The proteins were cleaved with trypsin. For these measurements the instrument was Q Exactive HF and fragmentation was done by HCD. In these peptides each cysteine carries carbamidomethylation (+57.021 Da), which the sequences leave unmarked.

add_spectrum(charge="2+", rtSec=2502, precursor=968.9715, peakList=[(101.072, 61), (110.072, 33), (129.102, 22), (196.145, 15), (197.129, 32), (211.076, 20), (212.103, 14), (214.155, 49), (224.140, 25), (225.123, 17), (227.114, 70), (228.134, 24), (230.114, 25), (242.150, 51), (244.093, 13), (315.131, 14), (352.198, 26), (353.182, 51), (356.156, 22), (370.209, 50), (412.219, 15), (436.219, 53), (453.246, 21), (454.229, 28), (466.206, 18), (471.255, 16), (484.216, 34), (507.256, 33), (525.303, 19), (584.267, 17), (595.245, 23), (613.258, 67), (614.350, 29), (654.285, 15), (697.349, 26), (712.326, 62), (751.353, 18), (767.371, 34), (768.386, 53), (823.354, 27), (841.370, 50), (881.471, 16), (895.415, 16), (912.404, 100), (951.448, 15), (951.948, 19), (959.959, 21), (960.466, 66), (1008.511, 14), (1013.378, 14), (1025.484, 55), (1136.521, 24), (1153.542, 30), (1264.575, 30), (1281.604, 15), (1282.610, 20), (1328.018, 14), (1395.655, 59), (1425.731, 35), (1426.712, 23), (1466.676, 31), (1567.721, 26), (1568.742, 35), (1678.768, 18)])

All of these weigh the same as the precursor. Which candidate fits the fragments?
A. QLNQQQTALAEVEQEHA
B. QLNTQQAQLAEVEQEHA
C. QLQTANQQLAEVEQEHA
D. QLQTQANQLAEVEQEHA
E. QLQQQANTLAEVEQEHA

Candidate C.

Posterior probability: 0.99
Peak assignments: 912.40 = y8+, 227.11 = y2+, 613.26 = y5+, 960.47 = p-NH3++, 712.33 = y6+, 101.07 = a1+, 1395.66 = y12+, 1025.48 = y9+, 242.15 = b2+, 353.18 = b3-NH3+, 370.21 = b3+, 841.37 = y7+, 214.16 = a2+, 767.37 = b7-NH3+, 484.22 = y4+, 110.07 = imm. H, 1466.68 = y13+, 1153.54 = y10+, 1264.58 = y11-NH3+, 454.23 = b4-NH3+, 823.35 = y7-H2O+, 352.20 = b3-H2O+, 1567.72 = y14+, 224.14 = b2-H2O+, 230.11 = internal QT, 1136.52 = y10-NH3+, 595.25 = y5-H2O+, 356.16 = y3+, 959.96 = p-H2O++, 453.25 = b4-H2O+, 1282.61 = y11+ M+1, 466.21 = y4-H2O+, 1678.77 = y15-NH3+, 225.12 = b2-NH3+, 471.26 = b4+, 895.42 = b8-NH3+, 1281.60 = y11+, 212.10 = internal QT-H2O, 1008.51 = b9-NH3+